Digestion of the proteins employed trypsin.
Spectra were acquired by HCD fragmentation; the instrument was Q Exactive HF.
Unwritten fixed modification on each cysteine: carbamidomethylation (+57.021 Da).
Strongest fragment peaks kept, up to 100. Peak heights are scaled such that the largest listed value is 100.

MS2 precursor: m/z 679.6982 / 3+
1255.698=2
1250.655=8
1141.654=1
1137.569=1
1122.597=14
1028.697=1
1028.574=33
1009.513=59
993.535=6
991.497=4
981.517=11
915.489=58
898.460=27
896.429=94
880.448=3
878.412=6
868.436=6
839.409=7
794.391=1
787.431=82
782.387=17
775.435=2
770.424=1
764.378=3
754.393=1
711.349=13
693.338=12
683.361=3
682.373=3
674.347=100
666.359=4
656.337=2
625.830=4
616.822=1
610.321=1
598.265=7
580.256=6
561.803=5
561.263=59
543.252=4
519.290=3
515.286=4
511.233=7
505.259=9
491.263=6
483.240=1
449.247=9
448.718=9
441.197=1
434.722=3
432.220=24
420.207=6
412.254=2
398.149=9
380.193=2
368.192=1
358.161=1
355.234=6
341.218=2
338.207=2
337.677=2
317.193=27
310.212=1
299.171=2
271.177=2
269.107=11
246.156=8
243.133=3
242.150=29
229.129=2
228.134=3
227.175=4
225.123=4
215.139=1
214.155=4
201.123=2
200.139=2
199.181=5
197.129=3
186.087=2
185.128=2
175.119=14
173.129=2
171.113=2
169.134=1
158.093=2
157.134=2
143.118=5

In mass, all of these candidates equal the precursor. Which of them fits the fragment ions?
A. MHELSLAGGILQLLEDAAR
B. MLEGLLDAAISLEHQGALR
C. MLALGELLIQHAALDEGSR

A, MHELSLAGGILQLLEDAAR. Matched b and y fragment ions: 29 for A, 1 for B and 1 for C.

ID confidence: confident, 98%
Peak labels: 143.118: int. GI-CO | 157.134: int. LA-CO | 158.093: y1-NH3 | 171.113: int. GI | 173.129: int. LS-CO | 175.119: y1 | 185.128: int. LA | 186.087: int. AGG | 199.181: int. IL-CO | 201.123: int. LS | 214.155: int. LQ-CO | 215.139: int. EL-CO | 225.123: int. EL-H2O | 227.175: int. IL | 228.134: int. GGI | 229.129: y2-NH3 | 242.150: int. LQ | 243.133: int. EL | 246.156: y2 | 269.107: b2 | 299.171: int. LAGG | 317.193: y3 | 337.677: y6++ | 341.218: int. GGIL | 355.234: int. ILQ | 358.161: int. LED | 380.193: int. HEL | 398.149: b3 | 412.254: int. GILQ | 420.207: b8++ | 432.220: y4 | 448.718: b9++ | 449.247: y8-H2O++ | 483.240: a4 | 505.259: b10++ | 511.233: b4 | 543.252: y5-H2O | 561.263: y5 | 561.803: b11++ | 580.256: b5-H2O | 598.265: b5 | 616.822: b12-H2O++ | 625.830: b12++ | 656.337: y6-H2O | 674.347: y6 | 682.373: b13++ | 693.338: b6-H2O | 711.349: b6 | 754.393: a7 | 764.378: b7-H2O | 782.387: b7 | 787.431: y7 | 839.409: b8 | 868.436: a9 | 878.412: b9-H2O | 896.429: b9 | 898.460: y8-NH3 | 915.489: y8 | 981.517: a10 | 991.497: b10-H2O | 1009.513: b10 | 1028.574: y9 | 1122.597: b11 | 1141.654: y10 | 1250.655: b12 | 1255.698: y12